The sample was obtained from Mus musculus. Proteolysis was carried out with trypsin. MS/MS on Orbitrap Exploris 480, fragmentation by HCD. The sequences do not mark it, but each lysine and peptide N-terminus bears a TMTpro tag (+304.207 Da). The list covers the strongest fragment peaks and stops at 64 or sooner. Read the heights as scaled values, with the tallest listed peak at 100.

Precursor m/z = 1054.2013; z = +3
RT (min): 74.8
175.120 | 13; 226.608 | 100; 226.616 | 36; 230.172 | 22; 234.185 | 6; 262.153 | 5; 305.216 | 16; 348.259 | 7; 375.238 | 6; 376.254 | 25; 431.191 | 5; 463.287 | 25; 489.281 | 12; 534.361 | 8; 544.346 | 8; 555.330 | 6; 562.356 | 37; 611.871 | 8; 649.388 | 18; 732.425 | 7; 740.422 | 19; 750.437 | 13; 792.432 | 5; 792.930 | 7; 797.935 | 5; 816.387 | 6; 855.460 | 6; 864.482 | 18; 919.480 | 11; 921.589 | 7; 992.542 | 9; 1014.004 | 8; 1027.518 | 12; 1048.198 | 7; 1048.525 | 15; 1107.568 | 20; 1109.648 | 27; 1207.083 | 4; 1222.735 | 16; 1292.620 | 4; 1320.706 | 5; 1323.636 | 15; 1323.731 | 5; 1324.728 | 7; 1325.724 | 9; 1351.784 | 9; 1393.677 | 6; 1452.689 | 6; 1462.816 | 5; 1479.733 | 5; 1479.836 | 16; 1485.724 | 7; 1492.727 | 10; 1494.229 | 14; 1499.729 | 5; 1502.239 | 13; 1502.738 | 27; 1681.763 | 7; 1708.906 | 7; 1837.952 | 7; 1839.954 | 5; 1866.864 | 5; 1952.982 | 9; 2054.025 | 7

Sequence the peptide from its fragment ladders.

With m/z 1054.2013 and charge 3+, the precursor has a neutral mass of 3159.582 Da.

Stepping through the y ions from the C-terminus, beginning from water plus a proton (19.018):
y1 175.120: +156.102 = R
y2 262.153: +87.033 = S
y3 375.238: +113.085 = L/I
y4 489.281: +114.043 = N
y5 921.589: +432.308 = K(+304.21)
y7 1109.648: +188.059 = a gap that may be G + M (this step gives no order)
y8 1222.735: +113.087 = L/I
y9 1351.784: +129.049 = E
y10 1479.836: +128.052 = Q
y12 1708.906: +229.070 = a gap that may be D + N (this step gives no order)
y13 1837.952: +129.046 = E
y14 1952.982: +115.030 = D
y15 2054.025: +101.043 = T
Mass difference, last y ion to MH+: 1106.56 = an unassigned stretch

b series, reading in from the N-terminus, initial value a proton (1.007):
b1 376.254: +375.247 = A with the terminal +304.21
b2 463.287: +87.033 = S
b3 562.356: +99.069 = V
b4 649.388: +87.032 = S
b5 750.437: +101.049 = T
b6 864.482: +114.045 = N
b7 992.542: +128.060 = Q
b8 1107.568: +115.026 = D
b10 1323.636: +216.068 = a gap that may be D + T, or E + S (this step gives no order)
b11 1452.689: +129.053 = E
b13 1681.763: +229.074 = a gap that may be D + N (this step gives no order)

Combined: ASVSTNQDTDE[229.074]QEL[188.059]KNLSR. These steps give only the mass of each gap. Leu and Ile weigh the same, so both are written L.

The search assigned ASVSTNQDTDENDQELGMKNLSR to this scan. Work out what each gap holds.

229.074 = ND (calculated 229.070)
188.059 = GM (calculated 188.062)
Total: 3159.560 Da calculated, 3159.582 Da from the precursor.

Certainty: 99%
Identified fragments: {"175.120": "y_1", "262.153": "y_2", "305.216": "whole tag", "348.259": "a_1", "375.238": "y_3", "376.254": "b_1", "431.191": "internal STNQ", "463.287": "b_2", "489.281": "y_4", "534.361": "a_3", "544.346": "b_3-H2O", "555.330": "y_7 2+", "562.356": "b_3", "611.871": "y_8 2+", "649.388": "b_4", "732.425": "b_5-H2O", "740.422": "y_10 2+", "750.437": "b_5", "797.935": "y_11 2+", "864.482": "b_6", "919.480": "y_13 2+", "921.589": "y_5", "992.542": "b_7", "1027.518": "y_15 2+", "1048.198": "parent-H2O 3+", "1048.525": "parent-NH3 3+", "1107.568": "b_8", "1109.648": "y_7", "1222.735": "y_8", "1323.636": "b_10", "1351.784": "y_9", "1393.677": "b_20 2+", "1452.689": "b_11", "1462.816": "y_10-NH3", "1479.836": "y_10", "1681.763": "b_13", "1708.906": "y_12", "1837.952": "y_13", "1952.982": "y_14", "2054.025": "y_15"}